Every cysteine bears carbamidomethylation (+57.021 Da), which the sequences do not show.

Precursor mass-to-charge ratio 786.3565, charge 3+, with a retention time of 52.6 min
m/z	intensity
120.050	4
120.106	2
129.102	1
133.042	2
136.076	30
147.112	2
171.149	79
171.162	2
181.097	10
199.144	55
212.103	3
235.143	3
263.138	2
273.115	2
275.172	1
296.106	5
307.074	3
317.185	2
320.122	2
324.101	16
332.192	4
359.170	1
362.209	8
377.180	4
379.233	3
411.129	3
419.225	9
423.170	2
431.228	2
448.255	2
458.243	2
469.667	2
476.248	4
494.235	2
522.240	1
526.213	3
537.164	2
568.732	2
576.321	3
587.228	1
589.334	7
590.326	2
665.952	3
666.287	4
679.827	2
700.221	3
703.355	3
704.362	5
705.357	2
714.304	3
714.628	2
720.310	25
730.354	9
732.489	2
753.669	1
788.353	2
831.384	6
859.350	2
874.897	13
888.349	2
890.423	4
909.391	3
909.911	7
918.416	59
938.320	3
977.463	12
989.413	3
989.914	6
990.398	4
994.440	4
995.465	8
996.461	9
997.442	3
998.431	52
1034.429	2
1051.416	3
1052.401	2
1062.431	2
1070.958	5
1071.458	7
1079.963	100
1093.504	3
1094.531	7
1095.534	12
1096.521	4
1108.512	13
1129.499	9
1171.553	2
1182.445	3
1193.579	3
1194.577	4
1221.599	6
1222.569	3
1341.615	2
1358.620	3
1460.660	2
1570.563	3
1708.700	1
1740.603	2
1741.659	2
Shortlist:
1) VVYCSSSDTHLMSWDAVSGQK (0.99)
Molecular formula: C100H153N27O35S2
Error: +0.5 ppm
Explained intensity: 76%
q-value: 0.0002
Species: Schizosaccharomyces pombe
Annotated peaks: 129.10 = y1-H2O | 133.04 = imm. C(cam) | 136.08 = imm. Y | 147.11 = y1 | 171.15 = a2 | 199.14 = b2 | 235.14 = internal-VY-CO | 263.14 = internal-VY | 275.17 = y2 | 296.11 = internal-YC-CO | 324.10 = internal-YC | 332.19 = y3 | 362.21 = b3 | 419.23 = y4 | 423.17 = internal-VYC | 522.24 = b4 | 568.73 = b10++ | 589.33 = y6 | 665.95 = y18+++ | 666.29 = y18+++ M+1 | 679.83 = y12++ | 704.36 = y7 | 720.31 = y19+++ | 730.35 = y13++ | 831.38 = y15++ | 874.90 = y16++ | 909.91 = y17-NH3++ | 918.42 = y17++ | 977.46 = y9 | 989.41 = y18-H2O++ | 989.91 = y18-NH3++ | 998.43 = y18++ | 1070.96 = y19-H2O++ | 1071.46 = y19-NH3++ | 1079.96 = y19++ | 1108.51 = y10 | 1129.50 = y20++ | 1221.60 = y11 | 1341.62 = y12-NH3

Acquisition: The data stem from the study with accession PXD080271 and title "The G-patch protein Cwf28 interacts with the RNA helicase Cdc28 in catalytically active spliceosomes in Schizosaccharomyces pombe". The sample was prepared from Schizosaccharomyces pombe. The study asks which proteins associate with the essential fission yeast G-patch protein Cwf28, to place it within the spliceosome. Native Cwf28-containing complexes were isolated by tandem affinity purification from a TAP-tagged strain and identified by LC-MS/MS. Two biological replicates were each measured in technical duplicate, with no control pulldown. Sample details: strain: h- cwf28-TAP::KanMX4; genotype: Cwf28 C-terminally TAP-tagged; material: tandem affinity purification eluate from cells; treatment: bait: Cwf28-TAP; medium: YE + 5S, 32 °C; extract: tandem affinity purification, tryptic digest. The enzyme used for digestion was trypsin. The measurements used LTQ Orbitrap Elite as the mass spectrometer and HCD for fragmentation.